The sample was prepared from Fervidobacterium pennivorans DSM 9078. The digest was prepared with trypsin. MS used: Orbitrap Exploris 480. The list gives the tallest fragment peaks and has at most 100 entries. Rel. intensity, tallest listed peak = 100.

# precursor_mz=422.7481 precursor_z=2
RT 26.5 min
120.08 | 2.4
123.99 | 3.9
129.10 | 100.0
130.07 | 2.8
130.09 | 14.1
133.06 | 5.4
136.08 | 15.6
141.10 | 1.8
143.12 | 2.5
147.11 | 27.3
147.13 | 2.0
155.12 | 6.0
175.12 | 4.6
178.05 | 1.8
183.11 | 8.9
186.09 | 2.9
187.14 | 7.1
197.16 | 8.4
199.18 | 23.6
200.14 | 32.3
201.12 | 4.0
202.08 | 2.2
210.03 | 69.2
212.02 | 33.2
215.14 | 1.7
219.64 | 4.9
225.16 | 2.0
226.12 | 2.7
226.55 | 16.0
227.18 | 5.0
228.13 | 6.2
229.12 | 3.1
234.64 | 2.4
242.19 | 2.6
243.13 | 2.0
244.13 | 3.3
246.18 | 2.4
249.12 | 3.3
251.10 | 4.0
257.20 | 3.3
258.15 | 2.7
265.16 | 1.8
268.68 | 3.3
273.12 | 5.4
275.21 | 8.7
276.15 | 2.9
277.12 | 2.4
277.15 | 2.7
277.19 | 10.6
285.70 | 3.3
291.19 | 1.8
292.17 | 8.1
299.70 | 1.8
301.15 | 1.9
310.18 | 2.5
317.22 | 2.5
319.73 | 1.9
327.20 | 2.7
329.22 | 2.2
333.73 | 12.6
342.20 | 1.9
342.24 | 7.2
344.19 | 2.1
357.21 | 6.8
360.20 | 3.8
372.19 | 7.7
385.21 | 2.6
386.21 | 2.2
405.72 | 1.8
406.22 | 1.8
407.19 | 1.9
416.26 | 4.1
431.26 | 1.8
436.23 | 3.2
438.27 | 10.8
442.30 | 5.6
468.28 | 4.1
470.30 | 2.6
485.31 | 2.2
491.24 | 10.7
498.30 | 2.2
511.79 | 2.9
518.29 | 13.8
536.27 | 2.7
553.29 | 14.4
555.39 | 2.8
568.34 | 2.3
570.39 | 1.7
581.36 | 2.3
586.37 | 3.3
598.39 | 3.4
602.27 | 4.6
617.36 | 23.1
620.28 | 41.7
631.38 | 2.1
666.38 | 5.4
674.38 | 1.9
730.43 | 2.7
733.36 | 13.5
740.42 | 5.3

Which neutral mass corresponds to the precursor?
The neutral mass is 843.482 Da, from (m/z − 1.00728) × 2.

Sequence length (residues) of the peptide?
Residues: 8.

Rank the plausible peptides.
  NLVSNAVK | near certain

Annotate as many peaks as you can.
* 147.11 = y1
* 246.18 = y2
* 317.22 = y3
* 431.26 = y4
* 518.29 = y5
* 617.36 = y6
* 228.13 = b2
* 327.20 = b3
* 129.10 = y1-H2O
* 130.09 = y1-NH3
* 357.21 = y7-NH3++
* 310.18 = b3-NH3
* 200.14 = a2

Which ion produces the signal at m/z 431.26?
Ion: y4. m/z: 431.26. Corresponds to the last 4 residues (NAVK), charge 1+.

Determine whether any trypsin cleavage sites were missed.
No site was missed.

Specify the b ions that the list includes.
b2 and b3.

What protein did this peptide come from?
histidine kinase (Ferpe_1800, H9UEB0), residues 242 to 249.